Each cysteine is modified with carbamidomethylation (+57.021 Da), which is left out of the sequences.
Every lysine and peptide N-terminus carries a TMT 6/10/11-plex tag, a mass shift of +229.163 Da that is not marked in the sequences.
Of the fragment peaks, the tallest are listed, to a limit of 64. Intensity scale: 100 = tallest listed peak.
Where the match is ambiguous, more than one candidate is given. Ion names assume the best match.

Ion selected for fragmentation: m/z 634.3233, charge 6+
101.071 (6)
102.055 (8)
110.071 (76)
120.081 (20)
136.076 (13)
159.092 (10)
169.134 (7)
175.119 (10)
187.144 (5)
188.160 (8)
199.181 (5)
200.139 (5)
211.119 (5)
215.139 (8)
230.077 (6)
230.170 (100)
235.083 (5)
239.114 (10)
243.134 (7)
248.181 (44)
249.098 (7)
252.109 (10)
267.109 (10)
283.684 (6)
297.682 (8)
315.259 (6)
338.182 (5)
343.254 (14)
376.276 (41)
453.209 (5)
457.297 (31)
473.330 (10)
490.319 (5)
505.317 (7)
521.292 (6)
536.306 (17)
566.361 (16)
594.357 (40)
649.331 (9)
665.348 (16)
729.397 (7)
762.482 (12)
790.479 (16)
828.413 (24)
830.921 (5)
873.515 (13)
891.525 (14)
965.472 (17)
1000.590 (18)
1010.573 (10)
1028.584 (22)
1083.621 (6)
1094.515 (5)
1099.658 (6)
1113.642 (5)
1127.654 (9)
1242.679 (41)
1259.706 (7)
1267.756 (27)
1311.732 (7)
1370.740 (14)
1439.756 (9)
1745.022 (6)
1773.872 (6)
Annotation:
immonium Q 101.071
immonium E 102.055
immonium H 110.071
immonium Y 136.076
int. TL-CO 187.144
int. TH-CO 211.119
int. TL 215.139
int. DN 230.077
cleaved tag 230.170
int. TH 239.114
int. IE 243.134
int. HE-H2O 249.098
int. NH 252.109
int. HE 267.109
b3²⁺ 297.682
a1 315.259
int. VTH 338.182
b1 343.254
y1 376.276
int. THVD 453.209
b2 457.297
y2 536.306
a3 566.361
b3 594.357
int. PVTHVD 649.331
y3 665.348
a5 762.482
b5 790.479
y4 828.413
b6-H2O 873.515
b6 891.525
y5 965.472
a7 1000.590
b7-H2O 1010.573
b7 1028.584
y6 1094.515
a8 1099.658
b8 1127.654
b9 1242.679
b10 1370.740
b11-H2O 1439.756
b14 1773.872
Peptide: LNHPVTHVDQSSDNIIIETLNHEHYECK
P(correct): 99%
Modified residues: only the fixed ones; Calculated mass: 3799.8994 Da; Error: -0.8 ppm; Share of listed intensity explained: 77%; Bonds covered: 16 of 27; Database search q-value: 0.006; Precursor neutral mass: 3799.896 Da; Stretches of unproven order: P4-V5, S11-N14, I15-H22

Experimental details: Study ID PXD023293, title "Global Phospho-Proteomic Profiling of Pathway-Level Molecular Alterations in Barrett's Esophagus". Sample species: Homo sapiens. The digestion used trypsin. Analysis was carried out on Q Exactive HF-X. The software merged each recognised isotope cluster into one peak at charge 1.